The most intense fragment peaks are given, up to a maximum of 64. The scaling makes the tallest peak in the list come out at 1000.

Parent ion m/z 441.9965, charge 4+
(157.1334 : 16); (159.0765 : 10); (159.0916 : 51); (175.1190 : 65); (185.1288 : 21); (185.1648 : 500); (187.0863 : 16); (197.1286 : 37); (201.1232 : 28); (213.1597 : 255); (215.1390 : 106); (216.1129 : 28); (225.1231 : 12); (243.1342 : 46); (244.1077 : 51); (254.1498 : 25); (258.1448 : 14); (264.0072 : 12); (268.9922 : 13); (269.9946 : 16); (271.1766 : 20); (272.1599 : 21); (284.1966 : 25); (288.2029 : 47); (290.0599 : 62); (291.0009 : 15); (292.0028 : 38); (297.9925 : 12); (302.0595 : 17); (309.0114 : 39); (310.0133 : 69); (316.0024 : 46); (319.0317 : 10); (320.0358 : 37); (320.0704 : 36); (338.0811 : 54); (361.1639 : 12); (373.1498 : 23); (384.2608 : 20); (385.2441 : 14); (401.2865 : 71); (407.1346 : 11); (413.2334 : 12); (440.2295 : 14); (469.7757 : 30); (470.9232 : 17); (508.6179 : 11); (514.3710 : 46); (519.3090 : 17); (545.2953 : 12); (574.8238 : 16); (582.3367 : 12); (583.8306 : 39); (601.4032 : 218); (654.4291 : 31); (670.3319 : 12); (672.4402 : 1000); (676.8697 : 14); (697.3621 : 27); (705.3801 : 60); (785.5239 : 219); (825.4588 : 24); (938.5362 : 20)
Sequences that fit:
1) IELGWEVIKDH(+57.02)LQK, 40%
Neutral mass: 1763.957 Da
Peak labels: 159.09 W immonium, 215.14 a2, 225.12 b2-H2O, 243.13 b2, 258.14 y2-NH3, 469.78 y7^2, 519.31 y8^2, 574.82 y9-H2O^2, 582.34 y4, 583.83 y9^2, 676.87 y10^2, 697.36 y5, 705.38 y11^2, 825.46 y6, 938.54 y7

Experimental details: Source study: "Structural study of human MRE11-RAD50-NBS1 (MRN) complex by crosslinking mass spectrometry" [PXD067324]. Sampled organism(s): Homo sapiens. Sample conditions: material: purified recombinant MRN complex with ATM and DNA; strain: Expi293F (expression host); treatment: BS3 crosslinking with 80 bp dsDNA, ATP and ATM; extract: in-gel trypsin digest. Peptides were generated by digestion with trypsin. Acquisition instrument: Orbitrap Exploris 480. Fragment peaks have been charge-reduced to 1+ wherever their charge could be determined.